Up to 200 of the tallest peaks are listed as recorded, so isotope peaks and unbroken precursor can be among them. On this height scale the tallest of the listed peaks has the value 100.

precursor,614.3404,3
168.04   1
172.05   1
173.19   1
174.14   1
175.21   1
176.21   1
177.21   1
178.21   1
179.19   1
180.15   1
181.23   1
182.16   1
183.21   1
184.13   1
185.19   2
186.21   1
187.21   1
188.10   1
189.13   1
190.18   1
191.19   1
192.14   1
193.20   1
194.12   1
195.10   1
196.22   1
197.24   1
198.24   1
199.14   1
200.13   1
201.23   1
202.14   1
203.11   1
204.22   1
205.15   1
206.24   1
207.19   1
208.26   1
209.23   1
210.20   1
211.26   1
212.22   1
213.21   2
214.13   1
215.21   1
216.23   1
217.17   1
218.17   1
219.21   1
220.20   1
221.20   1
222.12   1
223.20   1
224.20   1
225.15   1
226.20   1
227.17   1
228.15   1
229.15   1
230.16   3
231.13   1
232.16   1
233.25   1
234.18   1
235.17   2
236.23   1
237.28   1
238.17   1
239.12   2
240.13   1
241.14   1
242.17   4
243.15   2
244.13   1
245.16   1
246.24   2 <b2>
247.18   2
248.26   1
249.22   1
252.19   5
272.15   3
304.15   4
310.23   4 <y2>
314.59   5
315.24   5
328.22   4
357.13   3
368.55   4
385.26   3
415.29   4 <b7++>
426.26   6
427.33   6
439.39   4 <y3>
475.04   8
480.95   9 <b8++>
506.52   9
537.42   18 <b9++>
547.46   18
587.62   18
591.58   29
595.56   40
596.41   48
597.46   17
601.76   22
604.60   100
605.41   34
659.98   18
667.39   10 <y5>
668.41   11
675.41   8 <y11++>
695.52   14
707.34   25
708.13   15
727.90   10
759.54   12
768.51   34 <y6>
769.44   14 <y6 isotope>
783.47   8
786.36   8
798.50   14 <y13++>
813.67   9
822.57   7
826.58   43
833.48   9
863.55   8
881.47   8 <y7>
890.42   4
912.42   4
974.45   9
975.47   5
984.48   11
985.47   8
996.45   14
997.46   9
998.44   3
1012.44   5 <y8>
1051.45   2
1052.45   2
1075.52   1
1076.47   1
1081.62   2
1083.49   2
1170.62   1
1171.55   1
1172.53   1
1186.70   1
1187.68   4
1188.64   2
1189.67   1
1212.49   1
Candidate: LK(+4)NK(+4)HEAMITDLEER(+6)
Chance of being right: 0.99
Molecular formula: C71[13C]6H123[2H]8N23O26S
Share of listed intensity explained: 15%
Bonds covered: 8 of 14
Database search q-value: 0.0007
Protein: Myosin-9 (MYH9, P35579)
Taxon: Homo sapiens
Neutral mass: 1839.999 Da

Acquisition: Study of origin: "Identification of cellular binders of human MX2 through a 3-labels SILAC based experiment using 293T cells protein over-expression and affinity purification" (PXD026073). Organism: Homo sapiens. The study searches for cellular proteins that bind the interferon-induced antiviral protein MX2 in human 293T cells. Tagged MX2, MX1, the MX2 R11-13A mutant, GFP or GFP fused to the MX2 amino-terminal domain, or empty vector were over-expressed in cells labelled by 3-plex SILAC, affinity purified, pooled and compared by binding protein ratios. The sample: strain: 293T; material: cell lysate; extract: streptavidin affinity purification. Protease: trypsin. Measurements were performed with LTQ Orbitrap Velos as the instrument. Expect fragment mass errors of up to 0.5 m/z.